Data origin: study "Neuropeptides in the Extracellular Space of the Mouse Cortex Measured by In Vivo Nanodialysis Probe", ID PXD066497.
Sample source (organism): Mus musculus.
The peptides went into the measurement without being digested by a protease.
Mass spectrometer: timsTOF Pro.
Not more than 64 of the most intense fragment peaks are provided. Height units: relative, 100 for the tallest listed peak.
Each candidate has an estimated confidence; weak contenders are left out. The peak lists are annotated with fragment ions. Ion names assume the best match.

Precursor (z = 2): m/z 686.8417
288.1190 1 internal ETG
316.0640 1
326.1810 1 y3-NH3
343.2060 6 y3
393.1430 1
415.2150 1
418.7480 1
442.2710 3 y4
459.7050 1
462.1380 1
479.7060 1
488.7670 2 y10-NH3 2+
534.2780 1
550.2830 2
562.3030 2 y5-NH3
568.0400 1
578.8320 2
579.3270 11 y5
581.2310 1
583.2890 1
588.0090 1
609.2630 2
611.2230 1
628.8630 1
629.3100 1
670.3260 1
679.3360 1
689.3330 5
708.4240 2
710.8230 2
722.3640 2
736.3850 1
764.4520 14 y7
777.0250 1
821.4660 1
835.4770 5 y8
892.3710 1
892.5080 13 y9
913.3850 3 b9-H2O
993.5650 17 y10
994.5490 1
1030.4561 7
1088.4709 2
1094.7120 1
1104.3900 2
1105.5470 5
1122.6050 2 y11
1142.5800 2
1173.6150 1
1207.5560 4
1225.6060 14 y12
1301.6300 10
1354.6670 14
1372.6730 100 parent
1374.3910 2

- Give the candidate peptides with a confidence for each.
  FCETGAGKHVPRA, probability 99%